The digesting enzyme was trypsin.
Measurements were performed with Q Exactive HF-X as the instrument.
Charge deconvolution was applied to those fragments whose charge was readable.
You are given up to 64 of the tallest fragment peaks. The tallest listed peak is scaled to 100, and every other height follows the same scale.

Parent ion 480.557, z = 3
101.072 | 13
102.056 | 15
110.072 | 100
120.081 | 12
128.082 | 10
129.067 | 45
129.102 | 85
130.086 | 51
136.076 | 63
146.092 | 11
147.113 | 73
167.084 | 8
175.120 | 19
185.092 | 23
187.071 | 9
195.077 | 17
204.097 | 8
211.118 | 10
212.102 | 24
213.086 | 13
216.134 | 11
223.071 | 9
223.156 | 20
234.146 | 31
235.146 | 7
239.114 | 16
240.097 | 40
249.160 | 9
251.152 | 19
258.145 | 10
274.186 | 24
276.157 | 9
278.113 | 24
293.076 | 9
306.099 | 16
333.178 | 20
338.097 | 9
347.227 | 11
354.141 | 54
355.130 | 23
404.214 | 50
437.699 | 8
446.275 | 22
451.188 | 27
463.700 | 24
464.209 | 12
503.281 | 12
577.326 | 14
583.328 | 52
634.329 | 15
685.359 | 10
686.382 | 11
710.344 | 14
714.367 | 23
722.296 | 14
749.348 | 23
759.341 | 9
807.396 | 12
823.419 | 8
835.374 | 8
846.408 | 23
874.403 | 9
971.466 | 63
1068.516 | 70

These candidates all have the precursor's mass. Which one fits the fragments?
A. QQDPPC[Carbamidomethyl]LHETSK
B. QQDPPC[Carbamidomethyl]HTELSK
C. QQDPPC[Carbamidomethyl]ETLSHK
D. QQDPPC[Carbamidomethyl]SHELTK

Answer B: QQDPPC[Carbamidomethyl]HTELSK. Series b and y, matched ions: 7 for A, 9 for B, 6 for C and 6 for D.

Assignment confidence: 0.99
Annotated peaks:
- a1, 101.07
- E immonium, 102.06
- H immonium, 110.07
- y1-H2O, 129.10
- y1-NH3, 130.09
- y1, 147.11
- int. DP-CO, 185.09
- int. DP, 213.09
- y2-H2O, 216.13
- y2, 234.15
- b2-H2O, 239.11
- b2-NH3, 240.10
- y3, 347.23
- b3-H2O, 354.14
- b3-NH3, 355.13
- y7++, 437.70
- b4-H2O, 451.19
- y5, 577.33
- y6, 714.37
- int. PPC[Carbamidomethyl]HTE, 722.30
- y7, 874.40
- y8, 971.47
- y9, 1068.52